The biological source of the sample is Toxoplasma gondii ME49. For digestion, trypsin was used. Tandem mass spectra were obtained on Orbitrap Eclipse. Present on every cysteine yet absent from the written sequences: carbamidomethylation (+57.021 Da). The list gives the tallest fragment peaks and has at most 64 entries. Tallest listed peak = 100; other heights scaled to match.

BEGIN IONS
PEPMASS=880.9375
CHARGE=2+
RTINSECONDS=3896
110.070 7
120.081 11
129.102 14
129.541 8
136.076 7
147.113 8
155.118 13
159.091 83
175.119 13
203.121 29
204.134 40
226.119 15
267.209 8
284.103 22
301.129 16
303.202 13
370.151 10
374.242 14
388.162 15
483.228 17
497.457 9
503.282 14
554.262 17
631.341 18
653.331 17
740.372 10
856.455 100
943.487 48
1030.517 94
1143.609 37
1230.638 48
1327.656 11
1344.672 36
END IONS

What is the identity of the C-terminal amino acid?
Residue: lysine (K).

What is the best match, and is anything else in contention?
VMWNSLSSPQGAEAVGK, 99%

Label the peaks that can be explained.
y1-H2O 129.102
y1 147.113
immonium W 159.091
a2 203.121
y2 204.134
internal PQ 226.119
internal WN 301.129
y3 303.202
internal WNS-H2O 370.151
y4 374.242
internal WNS 388.162
y5 503.282
y7 631.341
y9 856.455
y10 943.487
y11 1030.517
y12 1143.609
y13 1230.638
y14-NH3 1327.656
y14 1344.672

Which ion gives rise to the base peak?
m/z 856.455 is assigned as y9, that is, the last 9 residues (PQGAEAVGK), charge 1+.

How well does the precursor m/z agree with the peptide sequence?
The calculated m/z equals 880.9354; accordingly, the error equals +2.3 ppm.